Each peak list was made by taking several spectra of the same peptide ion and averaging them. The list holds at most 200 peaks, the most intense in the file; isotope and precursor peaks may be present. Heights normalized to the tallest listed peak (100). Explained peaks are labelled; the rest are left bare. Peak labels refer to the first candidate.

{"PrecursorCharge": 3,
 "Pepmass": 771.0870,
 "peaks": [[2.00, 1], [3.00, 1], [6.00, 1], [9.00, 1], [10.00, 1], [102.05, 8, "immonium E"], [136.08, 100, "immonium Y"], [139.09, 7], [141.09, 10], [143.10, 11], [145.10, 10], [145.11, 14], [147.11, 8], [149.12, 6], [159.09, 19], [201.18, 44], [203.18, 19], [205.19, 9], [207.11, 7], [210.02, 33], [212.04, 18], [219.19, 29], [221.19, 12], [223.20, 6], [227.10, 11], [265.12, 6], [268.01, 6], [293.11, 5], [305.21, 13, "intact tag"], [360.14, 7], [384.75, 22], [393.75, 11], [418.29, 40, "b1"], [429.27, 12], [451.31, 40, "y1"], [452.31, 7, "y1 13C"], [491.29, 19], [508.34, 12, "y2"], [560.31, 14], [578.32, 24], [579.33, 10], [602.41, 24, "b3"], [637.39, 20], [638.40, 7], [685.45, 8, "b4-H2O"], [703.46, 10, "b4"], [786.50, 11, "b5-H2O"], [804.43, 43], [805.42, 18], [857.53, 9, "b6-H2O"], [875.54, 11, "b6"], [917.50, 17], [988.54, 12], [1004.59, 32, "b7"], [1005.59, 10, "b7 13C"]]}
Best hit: (itraq8)-IALTTAEYLAYEC(cam)GK(itraq8) - near certain
Modified residues: an iTRAQ 8-plex tag on the N-terminus, carbamidomethylation on C13 and an iTRAQ 8-plex tag on K15
Explained intensity: 39%
Bond coverage: 7 of 14
Order taken from the database: A2-L3, T5-A6, Y8-C13

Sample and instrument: The sample is from Arabidopsis thaliana. Precursors were fragmented using HCD.